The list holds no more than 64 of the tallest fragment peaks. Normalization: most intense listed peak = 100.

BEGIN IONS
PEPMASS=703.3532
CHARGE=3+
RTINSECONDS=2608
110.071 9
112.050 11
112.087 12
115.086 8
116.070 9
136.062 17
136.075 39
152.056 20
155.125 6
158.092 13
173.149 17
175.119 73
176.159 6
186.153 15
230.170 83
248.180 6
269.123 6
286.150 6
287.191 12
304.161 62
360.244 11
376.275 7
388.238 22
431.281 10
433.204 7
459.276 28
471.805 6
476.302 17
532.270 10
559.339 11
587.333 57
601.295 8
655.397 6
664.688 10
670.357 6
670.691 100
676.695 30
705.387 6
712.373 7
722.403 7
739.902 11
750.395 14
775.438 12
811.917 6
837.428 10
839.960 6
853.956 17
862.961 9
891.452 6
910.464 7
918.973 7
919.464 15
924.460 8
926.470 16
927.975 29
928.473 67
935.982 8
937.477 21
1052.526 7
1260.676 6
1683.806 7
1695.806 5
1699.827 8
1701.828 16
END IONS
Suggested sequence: (+229.16)-GTAQYSSQK(+229.16)S(+79.97)VEER (prob. 0.99)
Modified residues: a TMT 6/10/11-plex tag on the N-terminus, a TMT 6/10/11-plex tag on K9 and phosphorylation on S10; Explained intensity: 60%; Species: Homo sapiens; Neutral mass: 2107.038 Da; Order not fixed by the main ion series: none
Peaks accounted for: R-NH3 immonium = 112.087, Y immonium = 136.075, y1-NH3 = 158.092, y1 = 175.119, intact tag = 230.170, y2-H2O = 286.150, b1 = 287.191, y2 = 304.161, a2 = 360.244, b2 = 388.238, a3 = 431.281, y3 = 433.204, b3 = 459.276, y4 = 532.270, a4 = 559.339, b4 = 587.333, y5-H3PO4 = 601.295, precursor-H3PO4 3+ = 670.691, b9 2+ = 705.387, y10-H3PO4 2+ = 712.373, a5 = 722.403, b10-H3PO4 2+ = 739.902, b5 = 750.395, y12-H3PO4 2+ = 811.917, b6 = 837.428, b12-H3PO4 2+ = 853.956, b7 = 924.460, b8 = 1052.526, y9-H3PO4 = 1260.676

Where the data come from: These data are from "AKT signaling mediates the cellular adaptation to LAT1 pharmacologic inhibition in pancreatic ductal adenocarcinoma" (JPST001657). The biological material was derived from Homo sapiens. The study asks how pancreatic cancer cells adapt to pharmacologic inhibition of the amino acid transporter LAT1. MIA PaCa-2 cells were treated with the LAT1 inhibitor JPH203, and a second experiment combined it with the AKT inhibitor MK-2206. Each experiment is one TMT-multiplexed set: the phosphoproteomics set was enriched by IMAC and run as several fractions, and the combination set was run as two runs. The peptides result from digestion with trypsin. The experiment used Q Exactive as its mass spectrometer.